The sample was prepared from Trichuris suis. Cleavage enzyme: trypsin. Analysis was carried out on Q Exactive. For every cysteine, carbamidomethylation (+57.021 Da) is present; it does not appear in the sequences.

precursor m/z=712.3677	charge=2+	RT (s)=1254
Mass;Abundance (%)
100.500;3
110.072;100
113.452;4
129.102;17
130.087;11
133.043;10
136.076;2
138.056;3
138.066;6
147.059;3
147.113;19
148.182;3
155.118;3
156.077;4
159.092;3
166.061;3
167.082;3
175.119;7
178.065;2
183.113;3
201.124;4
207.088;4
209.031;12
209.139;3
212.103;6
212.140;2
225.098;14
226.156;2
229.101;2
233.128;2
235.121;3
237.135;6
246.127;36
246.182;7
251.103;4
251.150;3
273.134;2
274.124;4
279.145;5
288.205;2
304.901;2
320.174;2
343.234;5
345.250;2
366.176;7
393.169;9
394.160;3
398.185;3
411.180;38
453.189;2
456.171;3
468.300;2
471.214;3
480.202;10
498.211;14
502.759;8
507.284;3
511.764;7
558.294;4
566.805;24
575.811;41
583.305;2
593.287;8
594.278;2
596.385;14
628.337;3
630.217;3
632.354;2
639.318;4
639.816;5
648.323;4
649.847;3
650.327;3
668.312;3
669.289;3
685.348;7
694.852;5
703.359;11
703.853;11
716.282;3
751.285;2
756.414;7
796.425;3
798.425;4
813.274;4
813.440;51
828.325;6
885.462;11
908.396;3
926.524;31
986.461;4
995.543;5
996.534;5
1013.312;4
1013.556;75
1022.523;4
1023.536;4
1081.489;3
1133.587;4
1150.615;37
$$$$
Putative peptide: CIHSIGCPRPVK, very strong, 99%
Mods: only the fixed ones; Elemental formula: C60H102N20O16S2; Precursor error: -1.1 ppm; Share of listed intensity explained: 74%; Bonds covered: 10 of 11; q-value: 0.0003; Protein match: phosphoenolpyruvate carboxykinase (GTP) (M513_02015, A0A085MIT4); Organism: Trichuris suis; Observed mass: 1422.721 Da; Order taken from the database: P8-R9
Fragment ions:
imm H 110.07
y9 1013.56
y7 813.44
y10 2+ 575.81
b3 411.18
y10 1150.62
a2 246.13
y8 926.52
y10-H2O 2+ 566.81
y1 147.11
y1-H2O 129.10
b4 498.21
y5 596.39
int. HS 225.10
y1-NH3 130.09
p-NH3 2+ 703.85
p-H2O 2+ 703.36
b4-H2O 480.20
a1 133.04
b3-H2O 393.17
b5-H2O 593.29
y6 756.41
y2 246.18
y3 343.23
y9-NH3 996.53
b11 2+ 13C 639.82
y9-H2O 995.54
b11 2+ 639.32
y10-NH3 1133.59
int. SI 201.12
b2 274.12
int. HS-H2O 207.09
y9 2+ 507.28
int. SI-H2O 183.11
b6 668.31
int. GCPR 471.21
b9 1081.49
y7-NH3 796.43
int. IH 251.15
y11 2+ 632.35